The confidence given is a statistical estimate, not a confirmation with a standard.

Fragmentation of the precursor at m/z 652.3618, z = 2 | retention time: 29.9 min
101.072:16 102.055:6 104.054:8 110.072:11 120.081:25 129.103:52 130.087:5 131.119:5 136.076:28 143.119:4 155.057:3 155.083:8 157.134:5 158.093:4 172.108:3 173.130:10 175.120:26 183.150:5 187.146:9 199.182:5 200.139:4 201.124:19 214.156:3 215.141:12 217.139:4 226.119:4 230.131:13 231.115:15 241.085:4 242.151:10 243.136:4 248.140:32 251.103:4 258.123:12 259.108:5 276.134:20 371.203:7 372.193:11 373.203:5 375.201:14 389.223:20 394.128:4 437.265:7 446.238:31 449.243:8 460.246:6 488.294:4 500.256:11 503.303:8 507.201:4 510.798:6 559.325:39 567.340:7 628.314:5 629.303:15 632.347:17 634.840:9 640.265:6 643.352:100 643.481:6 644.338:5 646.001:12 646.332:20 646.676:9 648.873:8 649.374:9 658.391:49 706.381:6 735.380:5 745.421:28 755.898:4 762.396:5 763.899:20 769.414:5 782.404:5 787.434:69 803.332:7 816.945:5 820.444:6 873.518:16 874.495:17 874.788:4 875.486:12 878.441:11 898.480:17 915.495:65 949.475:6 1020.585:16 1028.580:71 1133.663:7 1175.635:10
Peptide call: QFLQEVIAAER 0.99
Modified residues: none; Calculated monoisotopic mass: 1302.6932 Da; Mass error: +12.1 ppm; Backbone bonds with an ion: 9 of 10; Source protein: Small ribosomal subunit biogenesis GTPase RsgA (rsgA, A0A8S0X0T0); Position in protein: 278-288; Taxon: Acididesulfobacillus acetoxydans; Order not shown by the fragments: A9-E10
Peaks accounted for:
a1	101.072
immonium E	102.055
immonium F	120.081
y1-NH3	158.093
y1	175.120
int. LQ-CO	214.156
int. LQ	242.151
a2	248.140
b2-H2O	258.123
b2-NH3	259.108
b2	276.134
b3-NH3	372.193
y3	375.201
b3	389.223
y4	446.238
y8-H2O^2	449.243
b4-NH3	500.256
y5	559.325
b5-H2O	628.314
b5-NH3	629.303
p-H2O^2	643.352
b5	646.332
y6	658.391
y7-H2O	769.414
y7	787.434
y8-NH3	898.480
y8	915.495
y9	1028.580
y10	1175.635

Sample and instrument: Sample species: Acididesulfobacillus acetoxydans. Sample conditions: strain: DSM 29876; material: cells; medium: anoxic basal medium with glycerol and yeast extract; time: mid-exponential phase; treatment: nitrate as electron acceptor (20 mM nitrate). The peptides come from proteins digested with trypsin. The fragmentation method was HCD, and the measurements were made on Orbitrap Exploris 480.